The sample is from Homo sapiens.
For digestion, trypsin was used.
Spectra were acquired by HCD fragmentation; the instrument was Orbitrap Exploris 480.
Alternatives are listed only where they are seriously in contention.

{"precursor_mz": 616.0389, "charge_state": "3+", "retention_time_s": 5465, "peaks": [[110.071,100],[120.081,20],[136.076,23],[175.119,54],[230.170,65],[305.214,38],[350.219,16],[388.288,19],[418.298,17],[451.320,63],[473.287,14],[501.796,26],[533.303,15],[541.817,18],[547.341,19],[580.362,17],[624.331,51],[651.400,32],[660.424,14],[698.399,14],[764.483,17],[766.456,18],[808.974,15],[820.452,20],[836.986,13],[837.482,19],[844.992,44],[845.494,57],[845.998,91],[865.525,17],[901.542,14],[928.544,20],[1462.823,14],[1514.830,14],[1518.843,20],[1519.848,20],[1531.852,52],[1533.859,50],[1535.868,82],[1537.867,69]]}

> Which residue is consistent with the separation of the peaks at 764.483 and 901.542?
Spacing 137.059 -> histidine (H), residue mass 137.059.

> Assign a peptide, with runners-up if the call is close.
(+304.21)-LERLEHLAEK(+304.21)
Assignment confidence: almost certain

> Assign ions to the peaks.
110.07 is H immonium, 305.21 is tag ion, 418.30 is b1, 451.32 is y1, 473.29 is b5++, 533.30 is b6-NH3++, 541.82 is b6++, 547.34 is b2, 580.36 is y2, 651.40 is y3, 698.40 is b9++, 764.48 is y4, 901.54 is y5, 928.54 is b5-NH3